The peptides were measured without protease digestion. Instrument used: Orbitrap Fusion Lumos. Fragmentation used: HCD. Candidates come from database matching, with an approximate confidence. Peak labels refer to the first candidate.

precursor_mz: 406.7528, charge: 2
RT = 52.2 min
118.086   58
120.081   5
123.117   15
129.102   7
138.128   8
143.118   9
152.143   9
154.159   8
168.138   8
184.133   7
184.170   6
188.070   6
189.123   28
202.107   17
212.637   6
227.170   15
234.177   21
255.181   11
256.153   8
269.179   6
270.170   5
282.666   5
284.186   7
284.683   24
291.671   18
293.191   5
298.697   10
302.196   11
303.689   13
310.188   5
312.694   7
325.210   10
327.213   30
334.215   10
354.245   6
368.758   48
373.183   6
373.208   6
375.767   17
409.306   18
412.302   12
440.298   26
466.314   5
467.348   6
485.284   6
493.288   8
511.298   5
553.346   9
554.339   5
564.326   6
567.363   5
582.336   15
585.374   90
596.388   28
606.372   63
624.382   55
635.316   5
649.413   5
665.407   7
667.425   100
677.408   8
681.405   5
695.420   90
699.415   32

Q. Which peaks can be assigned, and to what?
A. 118.086: y1+, 143.118: a2+, 189.123: y2+, 269.179: b5++, 303.689: b6-H2O++, 310.188: b3-NH3+, 312.694: b6++, 327.213: b3+, 373.208: y4+, 412.302: a4+, 440.298: b4+, 596.388: a6+, 606.372: b6-H2O+, 624.382: b6+, 667.425: a7+, 677.408: b7-H2O+, 681.405: y7-H2O+, 695.420: b7+, 699.415: y7+

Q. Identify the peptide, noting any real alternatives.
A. LGRIPSAV 0.99

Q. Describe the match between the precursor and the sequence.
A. The calculated m/z comes out at 406.7531, for an error of -0.7 ppm.

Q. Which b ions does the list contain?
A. b3, b4, b5, b6 and b7.

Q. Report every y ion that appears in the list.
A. y1, y2, y4 and y7.

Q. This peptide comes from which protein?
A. ATP synthase F(1) complex subunit beta, mitochondrial (ATP5F1B, P06576), residues 322 to 329.